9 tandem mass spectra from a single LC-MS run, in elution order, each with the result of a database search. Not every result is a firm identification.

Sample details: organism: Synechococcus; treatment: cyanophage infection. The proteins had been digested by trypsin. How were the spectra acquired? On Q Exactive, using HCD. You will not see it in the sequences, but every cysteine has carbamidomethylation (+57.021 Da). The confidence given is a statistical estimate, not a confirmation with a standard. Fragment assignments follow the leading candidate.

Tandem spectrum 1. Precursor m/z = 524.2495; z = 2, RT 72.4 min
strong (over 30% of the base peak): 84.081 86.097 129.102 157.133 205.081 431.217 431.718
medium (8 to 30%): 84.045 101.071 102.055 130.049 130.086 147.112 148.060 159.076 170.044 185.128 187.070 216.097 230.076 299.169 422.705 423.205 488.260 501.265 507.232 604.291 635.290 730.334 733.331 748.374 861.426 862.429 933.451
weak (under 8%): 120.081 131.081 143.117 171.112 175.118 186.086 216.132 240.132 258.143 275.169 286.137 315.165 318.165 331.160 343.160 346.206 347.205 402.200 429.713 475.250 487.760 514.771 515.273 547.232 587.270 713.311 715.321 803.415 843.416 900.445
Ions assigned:
- y(1) +E, 148.06
- y(2) +G, 205.08
- y(3) +I, 318.17
- y(5) +NN[Deamidated], 547.23
- b(2) +SK, 216.13
- b(3) +D, 331.16
- b(4) +A, 402.20
- b(5) +V, 501.27
- b(7) +NN[Deamidated], 730.33
- b(8) +I, 843.42
- b(9) +G, 900.45
- y(1)-H2O, 130.05
- y(2)-H2O, 187.07
- b(7)-NH3, 713.31
- internal DAV, 286.14
- internal KDA, 315.17
- internal NN[Deamidated]I, 343.16
- immonium E-H2O, 84.05
- immonium K-NH3, 84.08
- immonium L/I, 86.10
- immonium E, 102.06
Best match: SKDAVNN[Deamidated]IGE, moderate / SKDAVN[Deamidated]NIGE, very low

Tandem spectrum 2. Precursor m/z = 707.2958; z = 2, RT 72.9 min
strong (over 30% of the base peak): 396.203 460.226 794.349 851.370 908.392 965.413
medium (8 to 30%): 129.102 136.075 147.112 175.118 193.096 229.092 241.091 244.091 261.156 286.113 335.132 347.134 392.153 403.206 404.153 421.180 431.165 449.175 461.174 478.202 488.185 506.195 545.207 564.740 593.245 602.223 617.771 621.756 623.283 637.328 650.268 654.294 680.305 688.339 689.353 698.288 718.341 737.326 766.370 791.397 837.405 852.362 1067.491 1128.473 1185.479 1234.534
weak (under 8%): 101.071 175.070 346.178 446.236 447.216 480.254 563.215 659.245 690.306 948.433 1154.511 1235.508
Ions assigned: no ion series assigned
Best match: no reliable match

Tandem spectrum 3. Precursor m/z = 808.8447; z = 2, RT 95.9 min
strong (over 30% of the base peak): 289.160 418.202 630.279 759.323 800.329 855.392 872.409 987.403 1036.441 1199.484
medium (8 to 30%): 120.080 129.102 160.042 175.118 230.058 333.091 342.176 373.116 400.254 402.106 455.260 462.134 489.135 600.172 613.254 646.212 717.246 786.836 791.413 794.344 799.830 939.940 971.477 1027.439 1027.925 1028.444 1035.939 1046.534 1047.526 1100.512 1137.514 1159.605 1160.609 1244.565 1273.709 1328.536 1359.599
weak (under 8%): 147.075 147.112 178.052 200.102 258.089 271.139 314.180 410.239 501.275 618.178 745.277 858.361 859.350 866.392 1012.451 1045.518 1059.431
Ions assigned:
- y(1) +R, 175.12
- y(2) +N, 289.16
- y(3) +E, 418.20
- y(5) +PD, 630.28
- y(6) +E, 759.32
- y(7) +L, 872.41
- y(8) +V, 971.48
- y(9) +E, 1100.51
- y(11) +GS, 1244.57
- b(3) +M[Oxidation]QD[Dehydrated], 373.12
- b(6) +GSE, 646.21
- b(7) +V, 745.28
- b(8) +L, 858.36
- b(9) +E, 987.40
- b(11) +PD, 1199.48
- b(12) +E, 1328.54
- y(5)-NH3, 613.25
- b(2)-H2O, 258.09
- p-H2O++, 799.83
- p-NH3++, 800.33
Best match: M[Oxidation]QD[Dehydrated]GSEVLEPDENR, very low

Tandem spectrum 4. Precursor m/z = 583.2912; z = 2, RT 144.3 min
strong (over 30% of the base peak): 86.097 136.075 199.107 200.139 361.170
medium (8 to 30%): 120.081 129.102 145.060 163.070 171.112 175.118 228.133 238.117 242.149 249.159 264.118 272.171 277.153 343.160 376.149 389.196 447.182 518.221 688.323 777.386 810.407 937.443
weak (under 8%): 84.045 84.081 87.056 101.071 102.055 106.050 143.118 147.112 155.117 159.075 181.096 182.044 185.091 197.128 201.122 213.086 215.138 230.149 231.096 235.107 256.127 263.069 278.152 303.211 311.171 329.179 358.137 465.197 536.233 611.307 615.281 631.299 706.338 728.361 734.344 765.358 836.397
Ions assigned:
- y(1) +S, 106.05
- y(2) +G, 163.07
- y(3) +T, 264.12
- y(4) +P, 361.17
- b(2) +ET, 231.10
- b(4) +YA, 465.20
- b(5) +A, 536.23
- b(7) +LG, 706.34
- y(2)-H2O, 145.06
- y(4)-H2O, 343.16
- b(2)-H2O, 213.09
- b(3)-H2O, 376.15
- b(4)-H2O, 447.18
- b(5)-H2O, 518.22
- b(7)-H2O, 688.32
- a(1), 102.06
- internal LG-CO, 143.12
- internal TG, 159.08
- internal LG, 171.11
- internal PT-H2O, 181.10
- internal VP, 197.13
- internal PT, 199.11
- internal YA, 235.11
- internal PTG-H2O, 238.12
- internal ALG, 242.15
- internal PTG, 256.13
- immonium E-H2O, 84.05
- immonium L/I, 86.10
- immonium Y, 136.08
Best match: ETYAALGVPTGS, very high

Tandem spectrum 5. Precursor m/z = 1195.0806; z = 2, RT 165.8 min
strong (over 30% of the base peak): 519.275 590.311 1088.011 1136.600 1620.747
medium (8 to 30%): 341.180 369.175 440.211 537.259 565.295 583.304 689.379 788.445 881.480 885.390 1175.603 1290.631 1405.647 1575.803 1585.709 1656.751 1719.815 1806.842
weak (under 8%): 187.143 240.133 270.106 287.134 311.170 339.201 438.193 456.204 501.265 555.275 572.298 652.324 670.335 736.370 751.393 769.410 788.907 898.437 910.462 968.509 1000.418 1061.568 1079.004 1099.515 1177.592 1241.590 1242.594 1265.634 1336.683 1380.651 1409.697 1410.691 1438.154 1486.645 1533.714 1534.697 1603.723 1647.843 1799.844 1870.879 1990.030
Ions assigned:
- y(5), 519.28
- y(6) +A, 590.31
- y(7) +V, 689.38
- y(8) +V, 788.45
- y(10) +CI, 1061.57
- y(11) +N, 1175.60
- y(12) +N[Deamidated], 1290.63
- y(13) +D, 1405.65
- y(14) +Q, 1533.71
- y(15) +S, 1620.75
- y(16) +V, 1719.82
- y(17) +S, 1806.84
- y(21)++, 1088.01
- b(6), 583.30
- b(7) +S, 670.34
- b(8) +V, 769.41
- b(11) +SQD, 1099.52
- b(17), 1799.84
- b(18) +A, 1870.88
- y(5)-H2O, 501.27
- y(6)-H2O, 572.30
- y(15)-NH3, 1603.72
- y(21)-H2O++, 1079.00
- b(6)-H2O, 565.30
- b(7)-H2O, 652.32
- b(8)-H2O, 751.39
- a(2), 187.14
- internal PDG, 270.11
- internal PDGV, 369.18
- internal PDGVS, 456.20
- internal PDGVSV, 555.28
Best match: TLPDGVSVSQDN[Deamidated]NCIVVAPSTSK, high

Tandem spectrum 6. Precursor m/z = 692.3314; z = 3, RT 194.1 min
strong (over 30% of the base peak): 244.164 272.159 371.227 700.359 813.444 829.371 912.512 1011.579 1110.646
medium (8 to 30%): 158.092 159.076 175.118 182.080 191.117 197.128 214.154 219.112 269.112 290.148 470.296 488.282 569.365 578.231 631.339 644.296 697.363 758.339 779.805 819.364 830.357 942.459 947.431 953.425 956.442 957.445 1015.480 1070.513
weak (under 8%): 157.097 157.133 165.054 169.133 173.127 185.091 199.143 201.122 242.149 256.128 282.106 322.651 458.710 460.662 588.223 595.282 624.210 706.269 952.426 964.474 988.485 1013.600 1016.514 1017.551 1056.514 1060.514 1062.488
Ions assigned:
- y(1) +R, 175.12
- y(5), 644.30
- y(5)++, 322.65
- y(6) +N, 758.34
- y(7) +A, 829.37
- y(8) +I, 942.46
- y(10) +GA, 1070.51
- b(2) +AF, 219.11
- b(3) +A, 290.15
- b(11), 1062.49
- y(1)-NH3, 158.09
- a(2), 191.12
Best match: AFAAMAELEAGAIANPDEQR, high

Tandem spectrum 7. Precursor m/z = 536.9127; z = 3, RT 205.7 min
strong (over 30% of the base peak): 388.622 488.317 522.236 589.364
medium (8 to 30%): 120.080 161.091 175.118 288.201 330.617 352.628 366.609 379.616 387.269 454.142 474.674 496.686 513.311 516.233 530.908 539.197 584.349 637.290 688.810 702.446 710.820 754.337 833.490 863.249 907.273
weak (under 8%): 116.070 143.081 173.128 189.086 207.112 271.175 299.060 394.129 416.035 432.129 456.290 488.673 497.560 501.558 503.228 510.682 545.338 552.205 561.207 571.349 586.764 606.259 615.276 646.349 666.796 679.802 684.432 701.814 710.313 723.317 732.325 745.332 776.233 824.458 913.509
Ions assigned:
- y(1) +R, 175.12
- y(2) +L, 288.20
- y(3) +V, 387.27
- y(4) +T, 488.32
- y(5) +T, 589.36
- y(6) +L, 702.45
- y(7) +M, 833.49
- y(10)++ +GED[Cation:Ca], 586.76
- y(11)++ +T, 637.29
- y(12)++ +F, 710.82
- y(13)++ +S, 754.34
- y(13)+++, 503.23
- b(2) +TS, 189.09
- b(7), 776.23
- b(8) +M, 907.27
- y(2)-NH3, 271.18
- y(5)-H2O, 571.35
- y(6)-H2O, 684.43
- y(12)-H2O++, 701.81
- y(13)-H2O++, 745.33
- a(2), 161.09
- p-H2O+++, 530.91
- immonium F, 120.08
Best match: TSFTGEDMLTTVLR, carrying a calcium ion in place of two protons (+37.947 Da) at an undetermined site, high

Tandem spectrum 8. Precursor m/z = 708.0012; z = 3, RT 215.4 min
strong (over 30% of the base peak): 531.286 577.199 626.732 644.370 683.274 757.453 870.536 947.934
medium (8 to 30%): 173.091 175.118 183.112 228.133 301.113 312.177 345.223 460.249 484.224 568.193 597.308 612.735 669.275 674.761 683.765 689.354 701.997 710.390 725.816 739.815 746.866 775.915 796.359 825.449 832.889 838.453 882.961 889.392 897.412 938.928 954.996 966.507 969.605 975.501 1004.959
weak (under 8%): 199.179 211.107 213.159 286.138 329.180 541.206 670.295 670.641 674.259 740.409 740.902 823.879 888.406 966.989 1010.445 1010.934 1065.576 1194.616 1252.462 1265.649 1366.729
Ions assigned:
- y(1) +R, 175.12
- y(3) +VA, 345.22
- y(4) +D, 460.25
- y(5) +A, 531.29
- y(6) +L, 644.37
- y(7) +I, 757.45
- y(8) +L, 870.54
- y(9) +V, 969.61
- y(11)++ +AD[Cation:Ca], 597.31
- y(13)++ +SP, 689.35
- y(14)++ +D, 746.87
- y(16)++ +GD, 832.89
- y(17)++ +E, 897.41
- y(18)++ +T, 947.93
- y(19)++ +N, 1004.96
- b(2) +LN, 228.13
- b(3) +T, 329.18
- b(12), 1252.46
- y(16)-H2O++, 823.88
- y(17)-H2O++, 888.41
- y(18)-H2O++, 938.93
- b(2)-NH3, 211.11
- p-H2O+++, 702.00
- internal VL, 213.16
- internal ADV, 286.14
Best match: LNTEGDDSPADVLILADVAR, carrying a calcium ion in place of two protons (+37.947 Da) at an undetermined site, high

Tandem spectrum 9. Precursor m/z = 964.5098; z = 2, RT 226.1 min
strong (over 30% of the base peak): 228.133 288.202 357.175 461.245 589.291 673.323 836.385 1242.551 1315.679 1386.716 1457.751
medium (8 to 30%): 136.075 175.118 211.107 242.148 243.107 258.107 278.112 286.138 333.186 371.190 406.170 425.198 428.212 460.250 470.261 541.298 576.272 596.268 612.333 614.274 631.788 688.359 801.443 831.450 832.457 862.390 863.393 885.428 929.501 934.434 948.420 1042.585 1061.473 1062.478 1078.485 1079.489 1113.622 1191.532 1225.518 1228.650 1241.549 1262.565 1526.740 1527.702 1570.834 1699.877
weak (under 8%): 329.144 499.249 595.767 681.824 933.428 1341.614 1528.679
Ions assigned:
- y(1) +R, 175.12
- y(2) +L, 288.20
- y(4) +GD, 460.25
- y(5) +E, 589.29
- y(6) +V, 688.36
- y(7) +L, 801.44
- y(8) +Q, 929.50
- y(9) +L, 1042.59
- y(10) +A, 1113.62
- y(11) +D, 1228.65
- y(12) +S, 1315.68
- y(13) +A, 1386.72
- y(14) +A, 1457.75
- y(15) +L, 1570.83
- y(16) +E, 1699.88
- b(2) +VQ, 228.13
- b(3) +E, 357.18
- b(4) +L, 470.26
- b(5) +A, 541.30
- b(6) +A, 612.33
- b(9) +SDA, 885.43
- b(2)-NH3, 211.11
- internal LQ, 242.15
- internal QE, 258.11
- internal VEG, 286.14
- internal QEL, 371.19
- internal DALQ, 428.21
Best match: VQELAASDALQLVEGDLR at M+1, very high